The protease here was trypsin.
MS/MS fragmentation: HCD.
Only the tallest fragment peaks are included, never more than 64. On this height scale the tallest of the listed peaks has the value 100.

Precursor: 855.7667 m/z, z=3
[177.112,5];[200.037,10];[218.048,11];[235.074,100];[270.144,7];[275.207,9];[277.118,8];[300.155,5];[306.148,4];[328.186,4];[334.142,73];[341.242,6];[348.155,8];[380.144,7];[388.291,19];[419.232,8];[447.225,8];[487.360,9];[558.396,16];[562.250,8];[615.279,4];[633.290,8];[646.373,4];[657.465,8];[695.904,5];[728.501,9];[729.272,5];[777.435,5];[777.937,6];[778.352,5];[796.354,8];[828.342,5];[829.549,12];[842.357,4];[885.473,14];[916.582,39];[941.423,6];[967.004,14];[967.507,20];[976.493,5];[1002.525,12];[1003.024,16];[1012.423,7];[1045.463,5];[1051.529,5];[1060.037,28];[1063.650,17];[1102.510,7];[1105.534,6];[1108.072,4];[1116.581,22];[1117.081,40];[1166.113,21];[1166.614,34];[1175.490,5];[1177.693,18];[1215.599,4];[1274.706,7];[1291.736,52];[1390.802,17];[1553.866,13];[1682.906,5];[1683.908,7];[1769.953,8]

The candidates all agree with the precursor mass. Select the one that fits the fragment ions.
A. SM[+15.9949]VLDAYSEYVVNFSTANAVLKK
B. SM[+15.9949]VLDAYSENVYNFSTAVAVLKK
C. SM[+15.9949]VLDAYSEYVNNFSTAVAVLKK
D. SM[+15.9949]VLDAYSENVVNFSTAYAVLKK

C
A count of matched b and y ions gives 26 for A, 27 for B, 32 for C and 21 for D.

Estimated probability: 0.99
Fragment ions: b2 at 235.074 | b3 at 334.142 | y12 at 1291.736 | y20 2+ 13C at 1117.081 | y9 at 916.582 | y21 2+ 13C at 1166.614 | y19 2+ at 1060.037 | y20 2+ at 1116.581 | y21 2+ at 1166.113 | y17 2+ 13C at 967.507 | y3 at 388.291 | y11 at 1177.693 | y13 at 1390.802 | y10 at 1063.650 | y5 at 558.396 | y18 2+ 13C at 1003.024 | y17 2+ at 967.004 | y16 2+ at 885.473 | y14 at 1553.866 | y8 at 829.549 | y18 2+ at 1002.525 | y2 at 275.207 | y4 at 487.360 | y7 at 728.501 | b4 at 447.225 | b7 at 796.354 | b6 at 633.290 | y16 at 1769.953 | y6 at 657.465 | b5 at 562.250 | a4 at 419.232 | b9 at 1012.423 | internal YSE at 380.144 | y15 13C at 1683.908 | y12-NH3 at 1274.706 | b3-CH4SO at 270.144 | y14 2+ 13C at 777.937 | b10 at 1175.490 | y13 2+ at 695.904 | y15 at 1682.906 | y19-NH3 2+ at 1051.529 | y14 2+ at 777.435 | internal LDA at 300.155 | y12 2+ at 646.373 | a3 at 306.148 | b6-H2O at 615.279 | y20-NH3 2+ at 1108.072 | internal VLD at 328.186